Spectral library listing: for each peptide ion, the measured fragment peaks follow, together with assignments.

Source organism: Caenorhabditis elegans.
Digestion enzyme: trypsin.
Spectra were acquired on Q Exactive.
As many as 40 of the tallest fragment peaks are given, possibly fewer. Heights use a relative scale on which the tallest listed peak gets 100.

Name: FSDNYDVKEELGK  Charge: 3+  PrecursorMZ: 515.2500
120.081   100 <imm(F)>
129.102   46 <y1-H2O>
136.075   18 <imm(Y)>
147.113   14 <y1>
169.133   15
171.113   15 <int. LG>
175.119   17
201.123   14
204.135   13 <y2>
230.077   6 <int. DN>
242.151   4
251.151   4
254.147   4
270.184   4
288.203   3
298.139   5
301.140   6
317.217   4 <y3>
385.199   3
416.261   7
429.236   19 <y4-NH3>
487.296   24
506.249   4
575.300   7 <y5>
597.804   13 <y10^2>
600.379   7
632.332   14
637.324   11
661.346   28
698.826   12 <y12^2>
703.397   12 <y6>
714.437   21
751.373   4
760.407   5
785.343   5
813.490   5
860.431   7
917.497   11 <y8>
1202.645   4
Certainty: 0.99

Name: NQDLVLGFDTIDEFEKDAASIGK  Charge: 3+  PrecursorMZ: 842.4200
201.123   8 <int. SI>
204.134   16 <y2>
210.026   26
226.081   17 <b2-NH3>
229.118   12 <int. DL>
233.165   10
243.109   39 <b2>
323.100   7
328.186   12 <int. DLV>
341.109   13 <b3-NH3>
358.136   56 <b3>
454.193   12 <b4-NH3>
471.222   38 <b4>
490.227   8
515.246   8
553.262   9 <b5-NH3>
555.909   9
570.290   12 <b5>
727.368   9
749.362   11
762.374   25 <y14^2>
789.441   9 <y8>
806.345   9
811.402   9
820.400   11
893.429   13 <y16^2>
912.434   13
921.942   100 <y17^2>
969.981   27 <y18-NH3^2>
978.981   73
1026.483   12
1028.015   14 <y19^2>
1028.527   54
1060.591   10
1084.555   13 <y20^2>
1195.580   12
1212.551   36
1309.625   31 <y12>
1638.756   13
1865.323   11
Certainty: 0.99